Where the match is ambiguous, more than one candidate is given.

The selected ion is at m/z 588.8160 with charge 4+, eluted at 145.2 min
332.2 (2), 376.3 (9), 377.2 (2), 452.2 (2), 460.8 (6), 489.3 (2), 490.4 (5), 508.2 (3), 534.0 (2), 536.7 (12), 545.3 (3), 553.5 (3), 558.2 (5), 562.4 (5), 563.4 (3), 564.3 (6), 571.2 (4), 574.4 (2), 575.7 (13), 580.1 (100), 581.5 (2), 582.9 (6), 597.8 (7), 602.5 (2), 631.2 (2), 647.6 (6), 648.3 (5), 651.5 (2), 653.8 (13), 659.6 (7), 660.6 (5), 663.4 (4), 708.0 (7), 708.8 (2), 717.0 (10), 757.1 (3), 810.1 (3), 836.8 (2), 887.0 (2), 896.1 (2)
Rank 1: [TMT6plex]-ASTPNGYDNGIIWATWK[TMT6plex] [near certain, 99%]
Elemental formula: C103[13C]8H164N24[15N]2O30
Precursor mass error: +1.4 ppm
Share of listed intensity explained: 19%
Cleavages seen: 6 of 16
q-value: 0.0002
Protein match: Fibrinogen gamma chain (FGG, P02679)
Residues: 383-399
Measured neutral mass: 2351.235 Da
Order not shown by the fragments: A1-T3, P4-N9, G10-W13
Fragment annotation:
575.7  b(9)(2+)
717.0  y(10)(2+) or b(12)(2+)
376.3  y(1)
562.4  y(2)
663.4  y(3)
545.3  y(2)-NH3
810.1  b(13)(2+)
896.1  b(15)(2+)
489.3  b(3)
377.2  y(1) isotope

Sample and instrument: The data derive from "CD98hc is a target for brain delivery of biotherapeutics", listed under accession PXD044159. The sample is from Homo sapiens. The study engineers an Fc-based transport vehicle binding CD98hc (SLC3A2) to carry antibodies across the blood-brain barrier, and characterises its kinetics and biodistribution in knock-in mice and cynomolgus monkeys. These runs are TMT-multiplexed proteomics of isolated brain vessels (capillaries), likely used to profile membrane transporter targets such as CD98hc at the blood-brain barrier. The runs are two TMT sets, each split into 8 high-pH fractions. Enzyme: trypsin. Acquisition: CID on Orbitrap Fusion. Fragment m/z values are accurate only to about 0.5.